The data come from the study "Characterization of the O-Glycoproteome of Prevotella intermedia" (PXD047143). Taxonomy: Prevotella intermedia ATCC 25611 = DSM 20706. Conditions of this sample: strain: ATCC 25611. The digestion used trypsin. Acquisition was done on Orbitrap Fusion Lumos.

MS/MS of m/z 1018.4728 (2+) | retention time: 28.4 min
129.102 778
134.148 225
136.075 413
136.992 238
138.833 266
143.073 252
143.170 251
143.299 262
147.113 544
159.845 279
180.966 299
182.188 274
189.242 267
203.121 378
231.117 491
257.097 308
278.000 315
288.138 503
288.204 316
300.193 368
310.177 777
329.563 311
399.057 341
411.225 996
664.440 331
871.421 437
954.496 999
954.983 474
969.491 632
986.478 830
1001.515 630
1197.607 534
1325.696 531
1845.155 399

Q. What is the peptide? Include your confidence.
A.
1. VMGM(+15.99)EM(+15.99)KLDTQSEITYK (secure)

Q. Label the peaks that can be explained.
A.
129.102,y1-H2O+
136.075,immonium Y
147.113,y1+
203.121,a2+
231.117,b2+
288.138,b3+
310.177,y2+
411.225,y3+
969.491,y8+
986.478,parent-CH4SO++
1197.607,y10+
1325.696,y11+